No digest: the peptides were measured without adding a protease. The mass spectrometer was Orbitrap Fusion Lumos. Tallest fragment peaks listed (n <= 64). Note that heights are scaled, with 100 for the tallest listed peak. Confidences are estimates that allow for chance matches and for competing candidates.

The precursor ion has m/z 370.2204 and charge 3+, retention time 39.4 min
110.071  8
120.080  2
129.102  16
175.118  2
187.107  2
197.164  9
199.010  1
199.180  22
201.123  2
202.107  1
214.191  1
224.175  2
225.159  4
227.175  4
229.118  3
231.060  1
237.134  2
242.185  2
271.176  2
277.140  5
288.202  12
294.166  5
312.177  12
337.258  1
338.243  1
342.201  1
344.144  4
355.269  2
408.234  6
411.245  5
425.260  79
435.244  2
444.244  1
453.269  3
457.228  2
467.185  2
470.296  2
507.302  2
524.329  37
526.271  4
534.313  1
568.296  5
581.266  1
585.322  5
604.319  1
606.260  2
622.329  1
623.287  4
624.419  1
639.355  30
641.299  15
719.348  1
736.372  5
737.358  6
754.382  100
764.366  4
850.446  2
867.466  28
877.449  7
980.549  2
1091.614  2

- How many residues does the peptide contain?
  Residues: 9.

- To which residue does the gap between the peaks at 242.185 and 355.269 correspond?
  The residue mass of leucine or isoleucine (L/I) is 113.084, which matches the gap of 113.084.

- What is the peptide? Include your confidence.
  KLIDDVHRL, probability 99%

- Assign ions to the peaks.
  y2	288.202
y3	425.260
y4	524.329
y5	639.355
y6	754.382
y7	867.466
y8	980.549
b2	242.185
b3	355.269
b4	470.296
b5	585.322
y2-NH3	271.176
y3-NH3	408.234
y4-NH3	507.302
y5-NH3	622.329
y6-H2O	736.372
y6-NH3	737.358
y7-NH3	850.446
b2-H2O	224.175
b2-NH3	225.159
b3-H2O	337.258
b3-NH3	338.243
b4-NH3	453.269
b5-NH3	568.296
a2	214.191
int LI-CO	199.180
int ID-CO	201.123
int LI	227.175
int ID	229.118
int DD	231.060
int VH	237.134
int HR	294.166
int LID	342.201
int IDD	344.144
int LIDD	457.228
int DDVH	467.185
imm H	110.071

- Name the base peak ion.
  m/z 754.382 represents y6, namely the last 6 residues (DDVHRL), charge 1+.

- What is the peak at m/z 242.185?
  That's b2 at m/z 242.185, in other words the first 2 residues (KL), charge 1+.